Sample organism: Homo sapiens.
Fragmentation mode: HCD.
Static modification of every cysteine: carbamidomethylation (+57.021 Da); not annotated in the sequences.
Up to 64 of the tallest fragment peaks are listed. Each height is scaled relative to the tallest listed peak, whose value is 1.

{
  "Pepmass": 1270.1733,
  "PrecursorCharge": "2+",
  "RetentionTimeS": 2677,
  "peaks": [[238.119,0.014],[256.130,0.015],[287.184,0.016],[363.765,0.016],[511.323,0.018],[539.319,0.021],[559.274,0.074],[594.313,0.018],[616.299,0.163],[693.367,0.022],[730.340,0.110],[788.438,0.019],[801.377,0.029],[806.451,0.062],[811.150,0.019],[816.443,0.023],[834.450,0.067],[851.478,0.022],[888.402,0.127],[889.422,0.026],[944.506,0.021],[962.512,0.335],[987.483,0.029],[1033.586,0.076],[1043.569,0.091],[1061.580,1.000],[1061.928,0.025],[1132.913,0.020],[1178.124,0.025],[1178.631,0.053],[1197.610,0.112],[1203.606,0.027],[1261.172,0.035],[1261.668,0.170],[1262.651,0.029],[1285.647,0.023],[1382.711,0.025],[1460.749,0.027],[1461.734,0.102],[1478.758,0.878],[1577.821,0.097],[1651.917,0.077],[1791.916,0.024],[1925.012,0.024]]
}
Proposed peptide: SPALGLASHQVPPSPLVSANGPGEEK
P(correct): 99%
Mods: none; Molecular formula: C111H179N31O37; Theoretical neutral mass: 2538.3078 Da; Intensity explained: 92%; Bond coverage: 13 of 25; Source protein: Homer protein homolog 3 (HOMER3, Q9NSC5); Organism: Homo sapiens; Measured neutral mass: 2538.332 Da
Explained peaks: 238.119 b3-H2O+, 256.130 b3+, 511.323 a6+, 539.319 b6+, 559.274 y5+, 616.299 y6+, 730.340 y7+, 801.377 y8+, 806.451 a9+, 816.443 b9-H2O+, 834.450 b9+, 888.402 y9+, 944.506 b10-H2O+, 962.512 b10+, 987.483 y10+, 1033.586 a11+, 1043.569 b11-H2O+, 1061.580 b11+, 1178.124 y24++, 1178.631 y24++ isotope, 1197.610 y12+, 1261.172 prec-H2O++, 1261.668 prec-NH3++, 1460.749 y15-H2O+, 1461.734 y15-NH3+, 1478.758 y15+, 1577.821 y16+, 1651.917 b17+